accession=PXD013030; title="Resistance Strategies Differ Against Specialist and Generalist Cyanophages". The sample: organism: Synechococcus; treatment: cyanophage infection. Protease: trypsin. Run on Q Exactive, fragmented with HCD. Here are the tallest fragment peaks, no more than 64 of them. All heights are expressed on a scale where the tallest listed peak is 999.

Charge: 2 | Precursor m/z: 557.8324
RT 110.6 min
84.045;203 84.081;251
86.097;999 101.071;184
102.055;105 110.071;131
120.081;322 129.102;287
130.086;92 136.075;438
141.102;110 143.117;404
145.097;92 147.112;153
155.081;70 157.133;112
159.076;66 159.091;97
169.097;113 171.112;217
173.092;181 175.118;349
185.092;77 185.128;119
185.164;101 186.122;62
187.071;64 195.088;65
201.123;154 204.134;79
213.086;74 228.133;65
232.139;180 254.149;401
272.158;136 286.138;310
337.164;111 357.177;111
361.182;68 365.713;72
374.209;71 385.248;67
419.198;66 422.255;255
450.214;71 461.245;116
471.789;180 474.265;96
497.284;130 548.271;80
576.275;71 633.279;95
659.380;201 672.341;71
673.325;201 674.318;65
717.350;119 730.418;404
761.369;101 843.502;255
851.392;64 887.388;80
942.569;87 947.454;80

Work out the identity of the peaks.
immonium E-H2O at 84.05; immonium L/I at 86.10; immonium E at 102.06; a2 at 145.10; b2-H2O at 155.08; b2 at 173.09; y1 at 175.12; y2 at 232.14; b3-H2O at 254.15; b3 at 272.16; y3 at 361.18; y6^2 at 365.71; y7^2 at 422.26; y8^2 at 471.79; y4 at 474.27; y5 at 659.38; y6 at 730.42; y7 at 843.50; y8 at 942.57

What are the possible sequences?
ATVLAK[Carbamidomethyl]IEGR
Chance of being right: 0.90

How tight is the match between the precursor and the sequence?
Calculated m/z 557.8326 implies an error of -0.3 ppm.

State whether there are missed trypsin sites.
No, none.

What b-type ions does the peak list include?
b2 and b3.

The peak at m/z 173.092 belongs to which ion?
At m/z 173.092: b2, corresponding to the first 2 residues (AT), charge 1+.